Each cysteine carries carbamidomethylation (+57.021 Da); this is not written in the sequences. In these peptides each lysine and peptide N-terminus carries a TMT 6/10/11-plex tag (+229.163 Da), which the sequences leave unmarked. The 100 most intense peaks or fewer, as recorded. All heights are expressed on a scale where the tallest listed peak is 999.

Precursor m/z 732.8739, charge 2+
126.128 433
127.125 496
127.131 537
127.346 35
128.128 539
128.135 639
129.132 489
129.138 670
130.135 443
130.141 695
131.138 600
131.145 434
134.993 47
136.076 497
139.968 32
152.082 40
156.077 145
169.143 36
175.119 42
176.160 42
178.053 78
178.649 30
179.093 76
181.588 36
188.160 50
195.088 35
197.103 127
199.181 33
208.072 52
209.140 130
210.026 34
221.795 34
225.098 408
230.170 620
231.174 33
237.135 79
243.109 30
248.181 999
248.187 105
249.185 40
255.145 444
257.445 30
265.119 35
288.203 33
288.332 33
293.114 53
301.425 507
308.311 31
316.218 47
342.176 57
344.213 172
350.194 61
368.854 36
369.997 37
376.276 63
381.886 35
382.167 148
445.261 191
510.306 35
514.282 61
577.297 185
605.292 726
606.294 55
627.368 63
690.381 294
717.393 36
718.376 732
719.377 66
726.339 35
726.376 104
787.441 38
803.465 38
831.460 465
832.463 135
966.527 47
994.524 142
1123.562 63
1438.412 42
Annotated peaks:
255.145	y2
342.176	y3
344.213	b1
445.261	b2
605.292	b3
718.376	b4
831.460	b5
994.524	b6
1123.562	b7
237.135	y2-18
316.218	a1
577.297	a3
690.381	a4
803.465	a5
966.527	a6
197.103	int. SH-28
225.098	int. SH
265.119	int. YE-28
293.114	int. YE
136.076	imm Y
230.170	intact tag
126.128	tag reporter
127.125	tag reporter
127.131	tag reporter
128.128	tag reporter
128.135	tag reporter
129.132	tag reporter
129.138	tag reporter
130.135	tag reporter
130.141	tag reporter
131.138	tag reporter
131.145	tag reporter
231.174	intact tag isotope
606.294	b3 isotope
719.377	b4 isotope
832.463	b5 isotope
Ranked matches:
* NTCIIYESHV (very high)
Mods: only the fixed ones
Monoisotopic mass: 1463.7282 Da
Precursor mass error: +3.5 ppm
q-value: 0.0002
Protein: Microfibrillar-associated protein 3-like (Mfap3l, Q9D3X9)
Observed mass: 1463.733 Da

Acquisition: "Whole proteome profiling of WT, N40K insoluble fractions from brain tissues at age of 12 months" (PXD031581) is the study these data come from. Derived from Mus musculus. The sample: run type: fraction series; material: hippocampus; time: 12 months of age; extract: RIPA-insoluble fraction (8 M urea, 2% SDS); tmt mix: wild type and N40K transgenic; fraction: 35. The digesting enzyme was trypsin. Data were collected with HCD fragmentation on Q Exactive HF.